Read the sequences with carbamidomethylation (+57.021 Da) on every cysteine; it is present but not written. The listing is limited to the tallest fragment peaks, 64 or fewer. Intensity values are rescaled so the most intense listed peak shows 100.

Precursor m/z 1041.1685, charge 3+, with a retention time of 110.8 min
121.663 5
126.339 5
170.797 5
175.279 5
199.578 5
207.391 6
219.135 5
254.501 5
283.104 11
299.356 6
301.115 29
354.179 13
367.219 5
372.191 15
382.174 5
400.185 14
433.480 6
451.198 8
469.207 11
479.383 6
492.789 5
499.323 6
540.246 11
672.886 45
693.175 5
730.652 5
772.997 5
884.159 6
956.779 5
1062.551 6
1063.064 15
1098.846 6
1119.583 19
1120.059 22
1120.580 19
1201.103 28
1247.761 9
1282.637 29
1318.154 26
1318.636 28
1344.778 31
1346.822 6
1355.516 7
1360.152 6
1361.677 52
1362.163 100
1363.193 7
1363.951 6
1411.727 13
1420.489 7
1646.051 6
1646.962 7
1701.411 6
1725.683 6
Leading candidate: EGNVSAYYNGQEYGSSAPPQLGK(+100.02)LHNIK
Reliability: low
Competing matches: EGNVSAYYNGQEYGSSAPPQLGKLHNIK(+100.02), very low
From protein: Mitochondrial outer membrane protein OM45 (OM45, P16547); Protein positions: 33-60; Organism: Saccharomyces cerevisiae; Observed mass: 3120.484 Da
Explained peaks (first sequence):
m/z 1361.68: y24++
m/z 672.89: y11++
m/z 1344.78: y11
m/z 301.12: b3
m/z 1282.64: y22++
m/z 1201.10: y21++
m/z 1318.15: y23++
m/z 1119.58: y20++
m/z 372.19: a4
m/z 400.19: b4
m/z 283.10: b3-H2O
m/z 540.25: b6-H2O
m/z 469.21: b5-H2O
m/z 1062.55: y19++
m/z 382.17: b4-H2O

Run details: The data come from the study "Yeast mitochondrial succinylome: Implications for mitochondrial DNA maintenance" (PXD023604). The origin of the sample is Saccharomyces cerevisiae. The sample: material: mitochondria (mitoplasts); genotype: wild type; extract: anti-succinyllysine enrichment. Digestion: trypsin. The instrument was LTQ Orbitrap Elite, and the fragmentation method was HCD.